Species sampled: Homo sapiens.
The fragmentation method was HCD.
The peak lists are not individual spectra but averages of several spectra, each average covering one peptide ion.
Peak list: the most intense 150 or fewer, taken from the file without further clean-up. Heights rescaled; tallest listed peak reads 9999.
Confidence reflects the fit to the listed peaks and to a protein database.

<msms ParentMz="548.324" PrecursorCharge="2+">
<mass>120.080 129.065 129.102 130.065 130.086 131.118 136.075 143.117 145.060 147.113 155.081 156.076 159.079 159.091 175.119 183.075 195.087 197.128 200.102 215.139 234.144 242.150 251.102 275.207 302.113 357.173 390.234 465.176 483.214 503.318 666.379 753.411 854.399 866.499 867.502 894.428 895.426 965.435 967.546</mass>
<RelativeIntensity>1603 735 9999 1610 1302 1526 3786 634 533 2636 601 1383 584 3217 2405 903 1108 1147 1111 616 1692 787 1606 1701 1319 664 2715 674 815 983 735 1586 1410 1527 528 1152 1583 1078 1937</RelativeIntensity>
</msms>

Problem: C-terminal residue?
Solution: The residue is lysine (K).

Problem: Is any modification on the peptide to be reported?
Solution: Nope.

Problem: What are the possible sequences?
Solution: KTLSYIGVSK
Certainty: very strong

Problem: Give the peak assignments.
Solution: y1-H2O 129.102 | Imm-Y 136.075 | y4 390.234 | y1 147.113 | y9 967.546 | y2 234.144 | y7 753.411 | y8 866.499 | y1-NH3 130.086 | y5 503.318 | y6 666.379 | y8+i 867.502

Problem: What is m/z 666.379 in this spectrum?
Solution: The m/z 666.379 peak is y6, meaning the last 6 residues (YIGVSK), charge 1+.

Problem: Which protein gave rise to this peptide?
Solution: Serpin A12 (SERPINA12, Q8IW75), residues 321 to 330.

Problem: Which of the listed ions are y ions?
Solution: y1, y2, y4, y5, y6, y7, y8 and y9.